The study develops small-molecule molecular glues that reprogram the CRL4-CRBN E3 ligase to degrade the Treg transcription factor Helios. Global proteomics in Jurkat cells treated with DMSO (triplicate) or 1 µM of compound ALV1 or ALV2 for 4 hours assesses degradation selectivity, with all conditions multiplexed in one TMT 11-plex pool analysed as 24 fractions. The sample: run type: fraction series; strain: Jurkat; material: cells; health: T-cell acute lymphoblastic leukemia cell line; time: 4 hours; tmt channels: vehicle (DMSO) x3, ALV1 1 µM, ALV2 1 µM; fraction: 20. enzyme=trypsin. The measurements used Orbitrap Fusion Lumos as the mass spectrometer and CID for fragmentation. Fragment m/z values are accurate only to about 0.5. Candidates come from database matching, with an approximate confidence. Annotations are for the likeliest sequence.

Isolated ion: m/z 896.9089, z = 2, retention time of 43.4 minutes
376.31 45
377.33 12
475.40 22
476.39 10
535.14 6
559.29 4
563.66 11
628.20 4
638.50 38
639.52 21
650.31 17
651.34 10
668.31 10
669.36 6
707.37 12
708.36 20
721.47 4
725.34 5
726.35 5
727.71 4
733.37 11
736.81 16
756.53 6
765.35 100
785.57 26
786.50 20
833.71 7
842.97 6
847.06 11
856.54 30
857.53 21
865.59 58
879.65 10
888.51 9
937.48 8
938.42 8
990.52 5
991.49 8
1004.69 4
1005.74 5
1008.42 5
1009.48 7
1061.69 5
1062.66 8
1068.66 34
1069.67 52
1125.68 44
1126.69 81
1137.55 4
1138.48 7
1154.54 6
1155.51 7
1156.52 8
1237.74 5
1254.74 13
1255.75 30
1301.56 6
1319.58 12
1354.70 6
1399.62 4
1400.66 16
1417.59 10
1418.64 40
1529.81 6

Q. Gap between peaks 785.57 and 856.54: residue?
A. The gap comes to 70.97. The residue that fits is alanine (A), residue mass 71.04.

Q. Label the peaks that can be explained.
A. y1 +K[+229.1629] = 376.31 | y2 +V = 475.40 | y3 +Y = 638.50 | y4 +M[+15.9949] = 785.57 | y5 +A = 856.54 | y7 +PD = 1068.66 | y8 +G = 1125.68 | y8^2 = 563.66 | y9 +E = 1254.74 | y12^2 +GGC[+57.0215] = 765.35 | b6 = 668.31 | b7 +G = 725.34 | b9 +PD = 937.48 | b10 +A = 1008.42 | b11 +M[+15.9949] = 1155.51 | b13 +YV = 1417.59 | y9-17 = 1237.74 | b6-18 = 650.31 | b7-18 = 707.37 | b10-18 = 990.52 | b11-18 = 1137.55 | b11-17 = 1138.48 | b12-17 = 1301.56 | b13-18 = 1399.62 | y1 13C = 377.33 | y3 13C = 639.52 | y5 13C = 857.53

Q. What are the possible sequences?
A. TYGGC[+57.0215]EGPDAM[+15.9949]YVK[+229.1629], probability 99%

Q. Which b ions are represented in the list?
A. b6, b7, b9, b10, b11 and b13.